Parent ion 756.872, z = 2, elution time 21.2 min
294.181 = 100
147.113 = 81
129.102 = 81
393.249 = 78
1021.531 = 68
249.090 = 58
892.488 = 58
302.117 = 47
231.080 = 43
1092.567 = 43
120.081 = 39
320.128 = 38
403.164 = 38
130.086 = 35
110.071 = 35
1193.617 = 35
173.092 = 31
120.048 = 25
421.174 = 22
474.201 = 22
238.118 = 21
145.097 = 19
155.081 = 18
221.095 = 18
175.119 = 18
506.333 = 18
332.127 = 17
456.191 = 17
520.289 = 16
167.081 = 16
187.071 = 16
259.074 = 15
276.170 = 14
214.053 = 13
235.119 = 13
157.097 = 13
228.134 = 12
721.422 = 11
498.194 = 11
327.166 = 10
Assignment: ATM[Oxidation]TAEGNNTIVFK
Estimated confidence: 99%
Mods: oxidation on M3 | Molecular formula: C64H105N17O23S | Calculated monoisotopic mass: 1511.7290 Da | Intensity explained: 80% | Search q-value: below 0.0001 | From protein: Large ribosomal subunit protein uL23 (rplW, B6EPS7) | Residues: 20-33 | Species: Aliivibrio salmonicida
Peak annotations: immonium F 120.081 | y1-H2O 129.102 | y1-NH3 130.086 | a2 145.097 | y1 147.113 | b2-H2O 155.081 | b2 173.092 | internal EG 187.071 | internal TM[Oxidation]-CO 221.095 | internal TM[Oxidation]-H2O 231.080 | internal TM[Oxidation] 249.090 | y2-H2O 276.170 | y2 294.181 | b3-H2O 302.117 | b3 320.128 | y3 393.249 | b4-H2O 403.164 | b4 421.174 | b5-H2O 474.201 | y4 506.333 | y6 721.422 | y8 892.488 | y9 1021.531 | y10 1092.567 | y11 1193.617

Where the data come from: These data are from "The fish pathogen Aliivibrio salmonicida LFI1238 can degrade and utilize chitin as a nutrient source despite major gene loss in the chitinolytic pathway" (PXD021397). The origin of the sample is Aliivibrio salmonicida LFI1238. The sample: strain: LFI1238; medium: minimal medium with 1% beta-chitin as sole carbon source; time: mid-exponential phase. The protein sample was treated with trypsin for digestion. Spectra were recorded on Q Exactive using HCD fragmentation.